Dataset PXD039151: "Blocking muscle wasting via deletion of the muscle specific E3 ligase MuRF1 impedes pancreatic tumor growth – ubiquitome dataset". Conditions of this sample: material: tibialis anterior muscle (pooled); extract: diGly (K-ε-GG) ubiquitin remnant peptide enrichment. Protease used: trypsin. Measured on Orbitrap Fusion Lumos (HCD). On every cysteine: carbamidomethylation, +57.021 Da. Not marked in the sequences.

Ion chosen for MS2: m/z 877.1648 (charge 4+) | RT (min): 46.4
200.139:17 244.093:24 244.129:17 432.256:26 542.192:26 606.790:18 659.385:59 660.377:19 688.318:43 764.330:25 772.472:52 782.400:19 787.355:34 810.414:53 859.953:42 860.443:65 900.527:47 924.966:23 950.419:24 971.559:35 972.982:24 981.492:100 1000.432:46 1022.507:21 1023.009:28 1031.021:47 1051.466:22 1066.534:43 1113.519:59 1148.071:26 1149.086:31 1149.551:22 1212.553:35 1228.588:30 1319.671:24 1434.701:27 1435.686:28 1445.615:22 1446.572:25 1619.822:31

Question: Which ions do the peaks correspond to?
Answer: y17++ (981.492); y5 (659.385); y14++ (810.414); y6 (772.472); y7 (900.527); y18++ (1031.021); y19++ (1066.534); y15++ (859.953); y8 (971.559); b8 (787.355); y14 (1619.822); y18-NH3++ isotope (1023.009); y12 (1434.701); y20++ (1148.071); y3 (432.256); b14-NH3++ (764.330); y11 (1319.671); y17-NH3++ (972.982); int NE (244.093); b9 (950.419); b10 (1051.466); b13 (1445.615); y18-NH3++ (1022.507); int DK (244.129)

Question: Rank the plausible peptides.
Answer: VDKGDSGQYTCYAVNEVGKDSCTAQLNIKER
Confidence: high

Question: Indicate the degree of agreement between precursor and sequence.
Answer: Referenced to the computed m/z of 877.1635, the error is +1.5 ppm.